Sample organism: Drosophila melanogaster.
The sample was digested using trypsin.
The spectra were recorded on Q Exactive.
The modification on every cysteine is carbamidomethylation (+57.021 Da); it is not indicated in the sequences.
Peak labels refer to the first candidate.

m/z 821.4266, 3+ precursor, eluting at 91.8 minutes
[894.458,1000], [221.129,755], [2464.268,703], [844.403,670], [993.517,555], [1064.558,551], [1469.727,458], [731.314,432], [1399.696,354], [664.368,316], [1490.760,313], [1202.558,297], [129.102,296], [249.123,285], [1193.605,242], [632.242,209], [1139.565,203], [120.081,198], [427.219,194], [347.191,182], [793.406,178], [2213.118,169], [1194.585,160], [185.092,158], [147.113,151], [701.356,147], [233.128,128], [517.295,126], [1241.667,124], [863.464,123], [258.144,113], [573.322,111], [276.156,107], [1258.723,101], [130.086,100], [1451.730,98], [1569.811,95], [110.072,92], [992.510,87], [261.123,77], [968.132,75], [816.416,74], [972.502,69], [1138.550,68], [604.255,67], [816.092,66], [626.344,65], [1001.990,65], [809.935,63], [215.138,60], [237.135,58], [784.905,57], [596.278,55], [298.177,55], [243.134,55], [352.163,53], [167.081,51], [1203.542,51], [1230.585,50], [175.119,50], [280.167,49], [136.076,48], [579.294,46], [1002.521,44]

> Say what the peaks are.
894.458: y8+, 221.129: a2+, 844.403: b7+, 993.517: y9+, 1064.558: y10+, 1469.727: b13+, 731.314: b6+, 664.368: y6+, 1490.760: y14+, 129.102: y1-H2O+, 249.123: b2+, 1193.605: y11+, 632.242: b5+, 1139.565: b10-NH3+, 120.081: imm F, 427.219: PSIE internal, 347.191: y3+, 793.406: y7+, 185.092: PS internal, 147.113: y1+, 517.295: y5+, 258.144: y2-H2O+, 276.156: y2+, 130.086: y1-NH3+, 1451.730: b13-H2O+, 110.072: imm H, 972.502: b8+, 1138.550: b10-H2O+, 604.255: a5+, 626.344: b11-H2O++, 1001.990: b18++, 809.935: y15++, 215.138: IE-CO internal, 237.135: HV internal, 784.905: b14++, 298.177: PSI internal, 243.134: IE internal, 352.163: a3+, 167.081: PS-H2O internal

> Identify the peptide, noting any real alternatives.
TFMDHVLKPSIEAVTEFGLAEK, firm

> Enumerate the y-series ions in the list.
y1, y2, y3, y5, y6, y7, y8, y9, y10, y11, y14 and y15.

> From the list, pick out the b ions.
b2, b5, b6, b7, b8, b13, b14 and b18.